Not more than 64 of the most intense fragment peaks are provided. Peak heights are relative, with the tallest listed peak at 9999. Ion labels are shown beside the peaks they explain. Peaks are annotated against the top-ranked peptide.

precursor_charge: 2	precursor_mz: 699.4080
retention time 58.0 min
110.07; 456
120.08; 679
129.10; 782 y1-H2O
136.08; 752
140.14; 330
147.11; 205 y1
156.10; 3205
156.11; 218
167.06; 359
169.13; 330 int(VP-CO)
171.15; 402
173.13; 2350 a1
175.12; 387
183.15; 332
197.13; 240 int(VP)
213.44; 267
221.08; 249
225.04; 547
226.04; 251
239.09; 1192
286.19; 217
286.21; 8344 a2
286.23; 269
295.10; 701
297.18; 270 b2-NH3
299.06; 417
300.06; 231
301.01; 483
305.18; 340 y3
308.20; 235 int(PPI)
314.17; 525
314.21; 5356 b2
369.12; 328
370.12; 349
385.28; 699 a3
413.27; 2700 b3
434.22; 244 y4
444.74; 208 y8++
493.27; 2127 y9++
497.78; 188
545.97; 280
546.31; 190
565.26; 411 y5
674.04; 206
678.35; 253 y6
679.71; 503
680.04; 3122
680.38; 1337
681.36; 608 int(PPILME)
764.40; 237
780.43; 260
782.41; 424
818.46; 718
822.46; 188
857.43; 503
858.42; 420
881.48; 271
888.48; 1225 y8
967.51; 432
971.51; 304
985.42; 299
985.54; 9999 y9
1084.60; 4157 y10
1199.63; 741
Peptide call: K[Lactyl]IVPPILMETGK
How sure: fairly confident
Mods: lactylation on K1 | Calculated mass: 1396.8000 Da | Share of listed intensity explained: 63% | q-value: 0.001 | Protein match: Citrate synthase (LOC113204726, A0A6J1S3K9) | Residues whose order the peaks leave open: K1-I2, P5-I6, T10-G11

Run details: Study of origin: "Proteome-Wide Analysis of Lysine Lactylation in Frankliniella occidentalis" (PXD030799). organism=Frankliniella sp. BIOUG14947-G11. Proteolysis was carried out with trypsin. Which instrument and fragmentation? Q Exactive HF and HCD.